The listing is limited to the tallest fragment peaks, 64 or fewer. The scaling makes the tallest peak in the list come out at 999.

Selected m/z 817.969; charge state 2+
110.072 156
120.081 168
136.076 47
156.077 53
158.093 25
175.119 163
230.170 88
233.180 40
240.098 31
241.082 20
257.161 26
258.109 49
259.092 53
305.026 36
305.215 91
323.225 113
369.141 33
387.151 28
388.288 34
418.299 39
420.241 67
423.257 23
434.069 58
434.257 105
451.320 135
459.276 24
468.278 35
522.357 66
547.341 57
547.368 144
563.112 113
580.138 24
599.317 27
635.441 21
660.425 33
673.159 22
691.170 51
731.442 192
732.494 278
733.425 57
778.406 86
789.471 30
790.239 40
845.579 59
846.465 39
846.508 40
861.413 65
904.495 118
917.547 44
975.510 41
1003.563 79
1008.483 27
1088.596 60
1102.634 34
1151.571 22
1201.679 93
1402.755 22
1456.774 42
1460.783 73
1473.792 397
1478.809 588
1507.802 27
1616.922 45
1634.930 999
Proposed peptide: [+304.2071]-EILEDVVTSAVR, probability 0.99
PTMs: a TMTpro tag on the N-terminus
Bond coverage: 8 of 11
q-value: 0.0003
Species: Python bivittatus
Residues whose order the peaks leave open: T8-V11
Labelled peaks:
mz,ion
158.093,y1-NH3
175.119,y1
257.161,y2-NH3
305.215,tag ion
434.257,b1
547.341,b2
660.425,b3
731.442,y7
789.471,b4
846.465,y8
904.495,b5
975.510,y9
1003.563,b6
1088.596,y10
1102.634,b7
1201.679,y11
1634.930,precursor

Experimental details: Species sampled: Python bivittatus. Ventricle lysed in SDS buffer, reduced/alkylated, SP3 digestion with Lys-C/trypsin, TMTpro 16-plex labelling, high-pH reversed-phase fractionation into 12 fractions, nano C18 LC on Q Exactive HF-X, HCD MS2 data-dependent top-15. Sample conditions: material: heart ventricle tissue; mixed: pooled feeding timepoints (TMT multiplex). Proteins were proteolysed with trypsin. The peptides were measured on Q Exactive HF-X. Peaks come from MaxQuant's processed lists, in which most multiply charged fragments are given as 1+.